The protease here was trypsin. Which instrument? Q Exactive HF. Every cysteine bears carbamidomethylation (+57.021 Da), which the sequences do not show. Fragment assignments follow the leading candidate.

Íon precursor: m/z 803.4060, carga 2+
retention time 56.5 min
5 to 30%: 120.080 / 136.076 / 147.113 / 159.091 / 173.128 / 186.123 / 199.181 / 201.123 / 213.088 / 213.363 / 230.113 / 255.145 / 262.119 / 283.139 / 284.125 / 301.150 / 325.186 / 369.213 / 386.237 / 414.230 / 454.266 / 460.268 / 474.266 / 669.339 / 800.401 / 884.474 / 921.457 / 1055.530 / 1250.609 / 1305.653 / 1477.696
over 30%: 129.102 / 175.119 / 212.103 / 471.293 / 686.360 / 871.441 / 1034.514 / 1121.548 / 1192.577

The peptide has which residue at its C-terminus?
That is arginine (R).

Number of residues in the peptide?
14 residues in total.

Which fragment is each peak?
175.119 -> y1 +R; 460.268 -> y3 +VW; 686.360 -> y5 +PE; 800.401 -> y6 +N; 871.441 -> y7 +A; 1034.514 -> y8 +Y; 1121.548 -> y9 +S; 1192.577 -> y10 +A; 1305.653 -> y11 +L; 1477.696 -> y13 +GD; 186.123 -> b2 +KG; 301.150 -> b3 +D; 414.230 -> b4 +L; 669.339 -> y5-NH3; 283.139 -> b3-H2O; 284.125 -> b3-NH3; 386.237 -> a4; 212.103 -> int. NP; 136.076 -> imm. Y; 159.091 -> imm. W

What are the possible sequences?
- KGDLASYANPEVWR	99%

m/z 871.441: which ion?
The peak at m/z 871.441 is the ion y7, which here means the last 7 residues (ANPEVWR), charge 1+.

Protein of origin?
Sigma 54 interacting domain-containing protein (HYPDE_22778, N0B208, Hyphomicrobium denitrificans), residues 753 to 766.

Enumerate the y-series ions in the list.
y1, y3, y5, y6, y7, y8, y9, y10, y11 and y13.

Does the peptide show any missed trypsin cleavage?
Missed after K1; count 1.